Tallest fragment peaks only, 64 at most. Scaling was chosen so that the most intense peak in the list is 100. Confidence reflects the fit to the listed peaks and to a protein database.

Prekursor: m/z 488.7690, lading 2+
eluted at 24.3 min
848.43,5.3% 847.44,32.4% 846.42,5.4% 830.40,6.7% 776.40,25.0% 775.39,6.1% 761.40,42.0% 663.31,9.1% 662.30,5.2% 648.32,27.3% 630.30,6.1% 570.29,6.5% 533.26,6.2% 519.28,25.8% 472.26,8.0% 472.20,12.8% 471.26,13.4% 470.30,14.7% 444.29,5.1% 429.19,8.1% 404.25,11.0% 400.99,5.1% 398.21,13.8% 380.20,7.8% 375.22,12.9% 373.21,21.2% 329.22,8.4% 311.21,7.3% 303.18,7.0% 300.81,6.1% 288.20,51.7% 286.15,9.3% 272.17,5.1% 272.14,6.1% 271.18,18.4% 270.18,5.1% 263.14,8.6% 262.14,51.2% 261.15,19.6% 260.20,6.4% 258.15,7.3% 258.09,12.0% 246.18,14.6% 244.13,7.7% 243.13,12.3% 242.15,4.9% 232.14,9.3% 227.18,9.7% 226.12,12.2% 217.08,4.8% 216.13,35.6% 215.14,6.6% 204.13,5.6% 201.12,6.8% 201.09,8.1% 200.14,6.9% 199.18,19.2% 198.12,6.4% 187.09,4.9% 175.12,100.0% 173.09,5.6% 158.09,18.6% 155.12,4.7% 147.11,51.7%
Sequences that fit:
1. SKIEDGTVK: secure
Calculated monoisotopic mass: 975.5237 Da; Precursor mass error: -0.2 ppm; Backbone bonds with an ion: 6 of 8; Order taken from the database: S1-K2, G6-T7
Marked peaks:
147.11 y1
246.18 y2
404.25 y4
519.28 y5
648.32 y6
761.40 y7
216.13 b2
329.22 b3
198.12 b2-H2O
311.21 b3-H2O
258.15 internal GTV

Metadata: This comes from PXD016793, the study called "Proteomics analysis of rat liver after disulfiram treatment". Biological source: Rattus norvegicus. Experimental condition: strain: Sprague-Dawley; material: liver; treatment: disulfiram; dose: 100 mg/kg body weight; medium: standard diet; time: 12 weeks. Proteolysis: trypsin. Fragmentation by HCD; spectra measured on Q Exactive.